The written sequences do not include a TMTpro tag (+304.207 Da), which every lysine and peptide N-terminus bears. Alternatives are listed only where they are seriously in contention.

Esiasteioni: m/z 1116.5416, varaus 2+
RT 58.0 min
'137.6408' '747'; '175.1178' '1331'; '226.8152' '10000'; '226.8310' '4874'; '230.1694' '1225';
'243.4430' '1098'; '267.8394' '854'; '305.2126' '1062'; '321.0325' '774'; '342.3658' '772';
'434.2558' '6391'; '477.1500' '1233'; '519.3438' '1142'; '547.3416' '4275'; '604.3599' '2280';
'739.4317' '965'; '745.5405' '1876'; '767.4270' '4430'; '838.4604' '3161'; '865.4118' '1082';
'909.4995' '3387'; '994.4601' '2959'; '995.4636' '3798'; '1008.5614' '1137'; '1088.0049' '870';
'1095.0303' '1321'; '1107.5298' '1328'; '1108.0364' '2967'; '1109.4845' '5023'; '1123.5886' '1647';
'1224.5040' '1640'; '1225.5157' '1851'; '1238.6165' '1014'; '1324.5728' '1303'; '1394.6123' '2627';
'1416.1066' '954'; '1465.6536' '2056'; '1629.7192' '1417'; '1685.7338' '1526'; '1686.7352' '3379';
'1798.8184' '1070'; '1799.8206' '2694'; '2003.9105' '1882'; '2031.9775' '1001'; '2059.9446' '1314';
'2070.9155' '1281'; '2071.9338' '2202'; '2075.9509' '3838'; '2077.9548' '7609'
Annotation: y1 = 175.12 | y7 = 865.41 | y8 = 994.46 | y9 = 1109.48 | y10 = 1224.50 | y12 = 1394.61 | y13 = 1465.65 | y15 = 1685.73 | y16 = 1798.82 | b1 = 434.26 | b2 = 547.34 | b3 = 604.36 | b4 = 767.43 | b5 = 838.46 | b6 = 909.50 | b7 = 1008.56 | b8 = 1123.59 | b9 = 1238.62 | a2 = 519.34 | a4 = 739.43 | prec-H2O++ = 1107.53 | prec-NH3++ = 1108.04 | intact tag = 305.21 | y10 isotope = 1225.52
What it could be: {"ELGYAAVDDETTQQTMR": "confident, 99%"}
Elemental formula: C87[13C]7H151N23[15N]2O35S
Error: -0.6 ppm
Share of listed intensity explained: 49%
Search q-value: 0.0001
Observed mass: 2231.069 Da

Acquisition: Digestion of the proteins employed trypsin. Instrument for these spectra: Orbitrap Fusion Lumos.